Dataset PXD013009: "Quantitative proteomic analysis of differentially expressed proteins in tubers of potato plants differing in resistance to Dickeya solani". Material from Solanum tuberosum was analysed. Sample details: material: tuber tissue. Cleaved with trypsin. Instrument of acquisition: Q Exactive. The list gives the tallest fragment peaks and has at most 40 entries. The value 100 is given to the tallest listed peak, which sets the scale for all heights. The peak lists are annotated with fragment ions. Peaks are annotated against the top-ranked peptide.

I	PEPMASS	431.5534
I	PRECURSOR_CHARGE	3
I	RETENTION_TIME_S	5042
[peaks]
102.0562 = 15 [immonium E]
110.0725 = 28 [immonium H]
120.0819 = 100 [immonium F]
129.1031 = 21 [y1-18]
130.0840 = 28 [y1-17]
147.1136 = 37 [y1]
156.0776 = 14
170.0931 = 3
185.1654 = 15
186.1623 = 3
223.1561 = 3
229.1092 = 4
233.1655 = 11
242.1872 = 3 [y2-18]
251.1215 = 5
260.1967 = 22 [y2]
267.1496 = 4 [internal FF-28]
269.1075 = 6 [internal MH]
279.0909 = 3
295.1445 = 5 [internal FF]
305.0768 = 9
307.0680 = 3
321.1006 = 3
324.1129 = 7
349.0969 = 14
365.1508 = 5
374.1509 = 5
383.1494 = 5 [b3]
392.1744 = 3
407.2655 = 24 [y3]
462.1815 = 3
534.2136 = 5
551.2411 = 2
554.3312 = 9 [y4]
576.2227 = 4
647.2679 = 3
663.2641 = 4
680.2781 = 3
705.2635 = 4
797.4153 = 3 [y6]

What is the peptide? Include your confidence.
NMHINEFFLK [99%]

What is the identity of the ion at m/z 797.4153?
At m/z 797.4153 the ion is y6, which denotes the last 6 residues (NEFFLK), charge 1+.

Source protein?
Probable linoleate 9S-lipoxygenase 7 (LOX1.7, O22507), residues 116 to 125 (not unique: other genes encoding it, 3).